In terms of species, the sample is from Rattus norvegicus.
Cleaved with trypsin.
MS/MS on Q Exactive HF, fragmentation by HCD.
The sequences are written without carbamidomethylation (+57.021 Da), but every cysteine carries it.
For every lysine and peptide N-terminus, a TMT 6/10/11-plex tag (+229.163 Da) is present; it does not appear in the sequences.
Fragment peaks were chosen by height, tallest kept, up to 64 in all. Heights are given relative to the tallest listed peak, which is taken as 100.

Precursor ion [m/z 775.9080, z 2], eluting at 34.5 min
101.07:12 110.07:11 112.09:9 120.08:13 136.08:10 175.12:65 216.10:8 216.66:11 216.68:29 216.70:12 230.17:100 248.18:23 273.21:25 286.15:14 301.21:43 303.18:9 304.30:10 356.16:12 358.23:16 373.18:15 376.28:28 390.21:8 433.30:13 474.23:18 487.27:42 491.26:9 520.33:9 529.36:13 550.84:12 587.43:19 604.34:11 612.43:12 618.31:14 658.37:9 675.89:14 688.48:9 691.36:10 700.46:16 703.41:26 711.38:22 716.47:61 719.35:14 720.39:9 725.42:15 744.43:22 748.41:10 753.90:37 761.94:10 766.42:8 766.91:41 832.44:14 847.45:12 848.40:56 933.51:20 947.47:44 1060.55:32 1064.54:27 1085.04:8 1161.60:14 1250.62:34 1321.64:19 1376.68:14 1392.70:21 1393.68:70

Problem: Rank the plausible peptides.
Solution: AGEMTEVLTSQR
Reliability: 0.99
Alternative assignments: -

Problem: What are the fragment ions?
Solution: 175.12 is y1, 303.18 is y2, 390.21 is y3, 491.26 is y4, 604.34 is y5, 703.41 is y6, 832.44 is y7, 933.51 is y8, 1064.54 is y9, 1250.62 is y11, 301.21 is b1, 358.23 is b2, 487.27 is b3, 618.31 is b4, 719.35 is b5, 848.40 is b6, 947.47 is b7, 1060.55 is b8, 1161.60 is b9, 1376.68 is b11, 286.15 is y2-NH3, 373.18 is y3-NH3, 474.23 is y4-NH3, 273.21 is a1, 691.36 is a5, 766.91 is parent-H2O++, 216.10 is int(SQ), 101.07 is immonium Q, 112.09 is immonium R-NH3, 230.17 is intact tag